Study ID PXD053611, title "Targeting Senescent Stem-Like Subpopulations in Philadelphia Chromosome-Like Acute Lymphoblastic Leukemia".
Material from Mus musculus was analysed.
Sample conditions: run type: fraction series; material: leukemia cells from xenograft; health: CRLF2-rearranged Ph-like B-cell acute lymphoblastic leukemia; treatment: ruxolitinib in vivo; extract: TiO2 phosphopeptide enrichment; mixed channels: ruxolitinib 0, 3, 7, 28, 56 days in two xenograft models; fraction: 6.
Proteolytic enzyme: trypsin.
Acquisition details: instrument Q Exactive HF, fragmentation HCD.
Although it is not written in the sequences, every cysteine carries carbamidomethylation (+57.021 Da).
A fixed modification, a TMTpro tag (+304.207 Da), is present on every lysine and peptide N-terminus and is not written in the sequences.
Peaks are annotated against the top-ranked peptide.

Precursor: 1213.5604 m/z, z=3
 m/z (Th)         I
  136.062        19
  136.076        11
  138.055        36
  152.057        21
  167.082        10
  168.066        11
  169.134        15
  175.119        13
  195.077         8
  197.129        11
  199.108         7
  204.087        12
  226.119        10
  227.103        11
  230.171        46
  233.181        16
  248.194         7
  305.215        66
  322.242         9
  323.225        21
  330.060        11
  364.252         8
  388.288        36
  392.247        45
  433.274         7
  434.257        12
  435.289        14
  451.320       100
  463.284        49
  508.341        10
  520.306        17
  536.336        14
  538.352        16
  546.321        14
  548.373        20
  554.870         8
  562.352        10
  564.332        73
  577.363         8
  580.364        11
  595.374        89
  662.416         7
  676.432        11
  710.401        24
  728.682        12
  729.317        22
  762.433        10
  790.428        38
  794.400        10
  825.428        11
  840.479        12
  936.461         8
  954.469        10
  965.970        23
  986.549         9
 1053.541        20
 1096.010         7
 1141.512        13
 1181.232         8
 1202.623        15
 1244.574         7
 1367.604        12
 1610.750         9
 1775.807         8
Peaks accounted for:
169.134  internal PV-28
197.129  internal PV
199.108  internal TP
227.103  internal PE
305.215  cleaved tag
364.252  a1
392.247  b1
435.289  a2
451.320  y1
463.284  b2
536.336  a3
538.352  y2
546.321  b3-18
564.332  b3
577.363  y3-18
595.374  y3
710.401  y4
762.433  a5
790.428  b5
794.400  b12(2+)
825.428  y5
936.461  y6-18
954.469  y6
965.970  b15(2+)
986.549  b7
1053.541  y7
1096.010  b17(2+)
1202.623  b9
1244.574  b20-98(2+)
1610.750  y12-98
Candidate peptides:
  SATPEPVTDNRDVEDMELS[+79.9663]DVEDDGSK, probability 99%
Monoisotopic mass: 3637.6476 Da | Matched intensity: 60% | Backbone bonds with an ion: 16 of 26 | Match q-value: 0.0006 | Protein: Regulation of nuclear pre-mRNA domain-containing protein 2 (Rprd2, Q6NXI6) | Protein's organism: Mus musculus | Neutral mass: 3637.659 Da | Order not fixed by the main ion series: P4-E5, P6-V7, T8-D9, N10-D12, V13-D15, M16-E17, L18-D20